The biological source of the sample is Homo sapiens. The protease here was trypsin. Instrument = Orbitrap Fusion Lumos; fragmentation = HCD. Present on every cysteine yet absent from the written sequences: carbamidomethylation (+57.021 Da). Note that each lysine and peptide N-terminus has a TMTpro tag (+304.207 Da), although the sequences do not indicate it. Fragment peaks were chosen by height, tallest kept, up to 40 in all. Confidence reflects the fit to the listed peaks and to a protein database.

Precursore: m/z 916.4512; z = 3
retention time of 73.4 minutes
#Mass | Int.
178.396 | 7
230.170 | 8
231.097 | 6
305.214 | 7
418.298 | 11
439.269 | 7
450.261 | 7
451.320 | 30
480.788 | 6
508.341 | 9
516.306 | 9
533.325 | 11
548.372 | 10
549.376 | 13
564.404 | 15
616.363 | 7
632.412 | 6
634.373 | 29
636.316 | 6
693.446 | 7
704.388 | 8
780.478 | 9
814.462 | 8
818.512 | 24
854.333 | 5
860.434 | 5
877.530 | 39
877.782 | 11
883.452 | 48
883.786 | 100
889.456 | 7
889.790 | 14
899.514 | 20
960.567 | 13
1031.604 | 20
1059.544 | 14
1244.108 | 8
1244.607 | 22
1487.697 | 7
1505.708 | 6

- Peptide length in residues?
  Residue count: 19.

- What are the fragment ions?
  y1+ = 451.320 | y2+ = 564.404 | y3+ = 693.446 | y4+ = 780.478 | y5+ = 877.530 | y5++ = 439.269 | b1+ = 418.298 | b2+ = 533.325 | b3+ = 634.373 | b6+ = 899.514 | b7+ = 1059.544 | b11+ = 1505.708 | y6-H3PO4+ = 960.567 | y6-H3PO4++ = 480.788 | y7-H3PO4+ = 1031.604 | y7-H3PO4++ = 516.306 | b3-H2O+ = 616.363 | b11-H2O+ = 1487.697 | internal TE = 231.097 | tag ion = 305.214

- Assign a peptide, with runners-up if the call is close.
  1. IDTPPACTEESIAT[Phospho]PSEIK 90%

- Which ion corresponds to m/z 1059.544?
  Ion b7+ is the peak at m/z 1059.544: the first 7 residues (IDTPPAC), charge 1+.

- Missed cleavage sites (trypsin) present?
  Zero missed sites.

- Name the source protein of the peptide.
  Pre-mRNA cleavage complex 2 protein Pcf11 (PCF11, O94913), residues 1528 to 1546.

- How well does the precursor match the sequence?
  Expected m/z 916.4617; deviation -11.5 ppm.